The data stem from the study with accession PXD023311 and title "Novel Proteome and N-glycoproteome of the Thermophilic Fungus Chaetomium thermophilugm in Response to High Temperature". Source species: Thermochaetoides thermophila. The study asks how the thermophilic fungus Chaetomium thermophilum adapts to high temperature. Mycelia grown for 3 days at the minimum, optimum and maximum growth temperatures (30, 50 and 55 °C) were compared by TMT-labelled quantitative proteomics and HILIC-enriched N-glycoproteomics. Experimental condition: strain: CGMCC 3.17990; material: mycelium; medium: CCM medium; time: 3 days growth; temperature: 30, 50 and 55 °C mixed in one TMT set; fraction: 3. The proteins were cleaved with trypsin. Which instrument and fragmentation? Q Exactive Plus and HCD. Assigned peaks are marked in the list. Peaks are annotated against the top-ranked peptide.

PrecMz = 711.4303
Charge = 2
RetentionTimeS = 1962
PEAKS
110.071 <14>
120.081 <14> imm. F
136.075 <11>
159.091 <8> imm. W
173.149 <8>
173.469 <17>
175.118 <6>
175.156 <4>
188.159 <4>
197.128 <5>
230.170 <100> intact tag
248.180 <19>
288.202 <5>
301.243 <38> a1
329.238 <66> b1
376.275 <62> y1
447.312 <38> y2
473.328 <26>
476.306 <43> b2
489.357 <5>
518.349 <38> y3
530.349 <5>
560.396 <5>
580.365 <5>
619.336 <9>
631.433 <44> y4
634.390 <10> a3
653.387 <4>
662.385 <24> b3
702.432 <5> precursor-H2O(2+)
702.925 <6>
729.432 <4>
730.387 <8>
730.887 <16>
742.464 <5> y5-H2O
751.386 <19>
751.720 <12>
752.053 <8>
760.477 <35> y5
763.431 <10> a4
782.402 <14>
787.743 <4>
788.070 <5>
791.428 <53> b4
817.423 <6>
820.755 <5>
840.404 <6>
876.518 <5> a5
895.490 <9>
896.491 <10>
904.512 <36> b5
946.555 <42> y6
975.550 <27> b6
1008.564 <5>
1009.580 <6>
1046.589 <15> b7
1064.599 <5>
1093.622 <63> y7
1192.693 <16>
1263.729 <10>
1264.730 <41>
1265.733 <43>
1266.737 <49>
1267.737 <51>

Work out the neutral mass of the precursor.
Neutral mass: 1420.846 Da; formula: (m/z − 1.00728) × 2.

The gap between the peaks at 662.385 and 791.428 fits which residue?
Subtraction gives 129.043, which matches the residue mass of glutamate (E) (129.043).

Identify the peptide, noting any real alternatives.
[TMT6plex]-VFWELAAK[TMT6plex]
Probability correct: 99%

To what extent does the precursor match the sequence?
The calculated value is m/z 711.4315, and the resulting error is -1.7 ppm.

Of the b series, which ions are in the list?
b1, b2, b3, b4, b5, b6 and b7.

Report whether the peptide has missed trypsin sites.
No, none.

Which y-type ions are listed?
y1, y2, y3, y4, y5, y6 and y7.